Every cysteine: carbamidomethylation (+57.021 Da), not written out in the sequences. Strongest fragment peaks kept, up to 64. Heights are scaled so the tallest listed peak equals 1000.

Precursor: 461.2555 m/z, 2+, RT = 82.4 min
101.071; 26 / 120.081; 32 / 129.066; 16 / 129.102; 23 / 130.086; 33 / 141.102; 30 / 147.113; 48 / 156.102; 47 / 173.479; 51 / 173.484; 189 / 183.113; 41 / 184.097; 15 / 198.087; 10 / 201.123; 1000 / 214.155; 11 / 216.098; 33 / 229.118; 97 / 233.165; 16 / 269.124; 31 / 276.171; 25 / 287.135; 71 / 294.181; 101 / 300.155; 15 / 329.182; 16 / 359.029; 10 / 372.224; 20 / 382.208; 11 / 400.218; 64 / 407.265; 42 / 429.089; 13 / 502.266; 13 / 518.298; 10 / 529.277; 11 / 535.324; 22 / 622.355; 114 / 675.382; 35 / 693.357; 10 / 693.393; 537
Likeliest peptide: DIASQIFK
Assignment confidence: 99%
Molecular formula: C42H68N10O13
Theoretical neutral mass: 920.4967 Da
Mass error: -0.3 ppm
Share of listed intensity explained: 83%
Protein match: Plastid lipid-associated protein/fibrillin conserved domain-containing protein (CHLRE_03g197650v5, A0A2K3DYR0)
Species: Chlamydomonas reinhardtii
Residues the ladder does not order: D1-I2
Annotation: imm Q = 101.071 | imm F = 120.081 | y1-H2O = 129.102 | y1-NH3 = 130.086 | y1 = 147.113 | SQ-H2O internal = 198.087 | a2 = 201.123 | SQ internal = 216.098 | b2 = 229.118 | ASQ-H2O internal = 269.124 | y2-H2O = 276.171 | ASQ internal = 287.135 | y2 = 294.181 | b3 = 300.155 | SQI internal = 329.182 | IASQ internal = 400.218 | y3 = 407.265 | y4-NH3 = 518.298 | y4 = 535.324 | y5 = 622.355 | y6-H2O = 675.382 | y6 = 693.393

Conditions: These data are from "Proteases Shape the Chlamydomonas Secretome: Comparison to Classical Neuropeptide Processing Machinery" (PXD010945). Organism(s): Chlamydomonas reinhardtii. Sample details: material: soluble secretome of mating gametes; extract: SDS-PAGE gel slice, tryptic digest. Digestion protease: trypsin. The mass spectrometer used was Orbitrap Fusion, with HCD as the fragmentation method.